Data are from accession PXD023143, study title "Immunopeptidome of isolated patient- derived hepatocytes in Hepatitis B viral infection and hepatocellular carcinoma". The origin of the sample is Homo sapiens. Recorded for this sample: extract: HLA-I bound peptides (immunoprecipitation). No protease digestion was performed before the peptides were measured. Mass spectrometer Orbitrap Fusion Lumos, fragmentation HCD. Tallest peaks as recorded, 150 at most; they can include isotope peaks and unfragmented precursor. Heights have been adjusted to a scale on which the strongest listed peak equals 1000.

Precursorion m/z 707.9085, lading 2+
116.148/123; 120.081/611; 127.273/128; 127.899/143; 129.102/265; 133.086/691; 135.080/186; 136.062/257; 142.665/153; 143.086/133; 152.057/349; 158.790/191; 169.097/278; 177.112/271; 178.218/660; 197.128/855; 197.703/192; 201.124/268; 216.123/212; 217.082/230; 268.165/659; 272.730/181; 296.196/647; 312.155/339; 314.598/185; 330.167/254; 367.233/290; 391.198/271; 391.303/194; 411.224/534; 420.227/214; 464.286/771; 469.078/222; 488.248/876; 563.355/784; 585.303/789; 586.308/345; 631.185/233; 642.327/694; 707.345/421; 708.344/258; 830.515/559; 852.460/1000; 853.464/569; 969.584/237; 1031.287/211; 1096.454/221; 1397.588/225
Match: PVVPAVPIGPPPAGF
Conf.: almost certain, 99%
Lower-ranked matches: -
Formula: C70H107N15O16; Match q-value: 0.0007; Protein's organism: Homo sapiens; Precursor neutral mass: 1413.802 Da; Order taken from the database: P1-V2, P4-A5, P7-I8, P12-F15
Assignments: 391.20 is y(4)+, 488.25 is y(5)+, 585.30 is y(6)+, 642.33 is y(7)+, 852.46 is y(9)+, 197.13 is b(2)+, 296.20 is b(3)+, 464.29 is b(5)+, 563.36 is b(6)+, 830.52 is b(9)+, 169.10 is int. PA, 268.17 is int. VPA, 367.23 is int. VVPA, 420.23 is int. PPPAG, 120.08 is F immonium, 586.31 is y(6)+ isotope, 853.46 is y(9)+ isotope